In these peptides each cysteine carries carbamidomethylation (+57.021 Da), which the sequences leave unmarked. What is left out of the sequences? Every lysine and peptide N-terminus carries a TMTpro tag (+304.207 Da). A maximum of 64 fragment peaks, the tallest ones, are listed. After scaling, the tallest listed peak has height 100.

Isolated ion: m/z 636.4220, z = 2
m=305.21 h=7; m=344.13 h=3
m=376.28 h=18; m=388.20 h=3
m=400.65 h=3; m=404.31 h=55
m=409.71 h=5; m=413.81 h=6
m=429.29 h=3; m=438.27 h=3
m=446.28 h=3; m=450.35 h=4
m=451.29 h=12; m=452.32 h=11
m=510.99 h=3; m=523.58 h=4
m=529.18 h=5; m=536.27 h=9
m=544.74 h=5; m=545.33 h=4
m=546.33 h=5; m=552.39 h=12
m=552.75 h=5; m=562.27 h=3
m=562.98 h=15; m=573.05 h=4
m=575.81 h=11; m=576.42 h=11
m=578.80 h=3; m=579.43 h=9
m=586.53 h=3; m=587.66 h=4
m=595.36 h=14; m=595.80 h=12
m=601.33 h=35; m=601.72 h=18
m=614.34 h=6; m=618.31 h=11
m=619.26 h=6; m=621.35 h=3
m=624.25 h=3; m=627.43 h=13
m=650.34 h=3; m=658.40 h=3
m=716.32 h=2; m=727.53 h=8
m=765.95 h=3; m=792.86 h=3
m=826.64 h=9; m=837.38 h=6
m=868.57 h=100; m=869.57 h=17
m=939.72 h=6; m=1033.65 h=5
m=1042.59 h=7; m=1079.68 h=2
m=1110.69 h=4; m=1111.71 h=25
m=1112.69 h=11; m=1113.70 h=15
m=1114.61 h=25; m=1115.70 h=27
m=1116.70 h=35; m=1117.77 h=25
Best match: VPILVLSAR
Reliability: 0.99
PTMs: only the fixed ones | Chemical formula: C53[13C]7H107N13[15N]2O14 | Monoisotopic mass: 1270.8297 Da | Mass error: -0.2 ppm | Share of listed intensity explained: 35% | Bonds covered: 5 of 8 | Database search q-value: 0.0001
Peak annotations:
376.28 → a1
404.31 → b1
429.29 → y4-17
446.28 → y4
545.33 → y5
586.53 → a3
614.34 → b3
627.43 → prec-18(2+)
658.40 → y6
727.53 → b4
826.64 → b5
868.57 → y8
869.57 → y8 13C
939.72 → b6
1079.68 → b8-18

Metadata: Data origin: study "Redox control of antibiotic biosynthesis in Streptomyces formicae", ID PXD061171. Sample organism: Streptomyces formicae. Sample details: material: whole-cell biomass; medium: SFM agar; time: 5 days growth. Digestion: trypsin. The instrument in this experiment was Orbitrap Eclipse; ions were fragmented by CID. Expect fragment mass errors of up to 0.5 m/z.